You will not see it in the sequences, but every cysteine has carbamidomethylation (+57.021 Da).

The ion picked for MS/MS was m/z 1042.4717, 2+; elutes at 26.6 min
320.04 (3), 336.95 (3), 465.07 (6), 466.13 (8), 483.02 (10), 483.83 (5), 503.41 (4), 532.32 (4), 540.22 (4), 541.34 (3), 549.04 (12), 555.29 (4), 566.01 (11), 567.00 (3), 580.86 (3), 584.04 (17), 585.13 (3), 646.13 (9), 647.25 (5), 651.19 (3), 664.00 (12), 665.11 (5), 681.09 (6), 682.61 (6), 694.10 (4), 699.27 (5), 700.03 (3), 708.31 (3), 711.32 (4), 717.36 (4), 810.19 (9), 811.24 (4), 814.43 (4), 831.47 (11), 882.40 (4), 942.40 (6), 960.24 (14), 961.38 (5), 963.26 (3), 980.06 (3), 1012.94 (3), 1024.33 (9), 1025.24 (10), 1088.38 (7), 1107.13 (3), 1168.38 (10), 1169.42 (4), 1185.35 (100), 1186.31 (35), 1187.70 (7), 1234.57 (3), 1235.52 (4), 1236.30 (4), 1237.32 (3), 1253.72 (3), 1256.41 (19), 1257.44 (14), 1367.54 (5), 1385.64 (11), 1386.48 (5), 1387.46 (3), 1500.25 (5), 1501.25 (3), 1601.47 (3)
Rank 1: [Gln->pyro-Glu]-QENQTDEAPKENANSAQAR
Certainty: high
Mods: cyclisation to pyroglutamate on the N-terminus
Precursor error: +4.1 ppm
Source protein: Probable ATP-binding protein YheS (yheS, P63390)
Peak identities:
| m/z | ion |
|---|---|
| 336.95 | b3-H2O |
| 465.07 | b4-H2O |
| 466.13 | b4-NH3 |
| 483.02 | b4 |
| 566.01 | b5-H2O |
| 584.04 | b5 |
| 585.13 | b5 M+1 |
| 646.13 | y6 |
| 681.09 | b6-H2O |
| 810.19 | b7-H2O |
| 942.40 | y9-H2O |
| 960.24 | y9 |
| 961.38 | y9 M+1 |
| 1088.38 | y10 |
| 1168.38 | y11-NH3 |
| 1169.42 | y11-NH3 M+1 |
| 1185.35 | y11 |
| 1186.31 | y11 M+1 |
| 1256.41 | y12 |
| 1257.44 | y12 M+1 |
| 1385.64 | y13 |
| 1386.48 | y13 M+1 |

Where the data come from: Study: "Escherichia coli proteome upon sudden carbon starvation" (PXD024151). Taxonomy: Escherichia coli. The study compares the proteome of Escherichia coli in exponential growth in LB with cells that were suddenly shifted to carbon-free M9 salts for 4 hours. Each condition has two biological replicates, analysed label-free. The sample: material: cells. The digestion used trypsin. Measured on LTQ Orbitrap Elite (CID). Fragment m/z values are accurate only to about 0.5.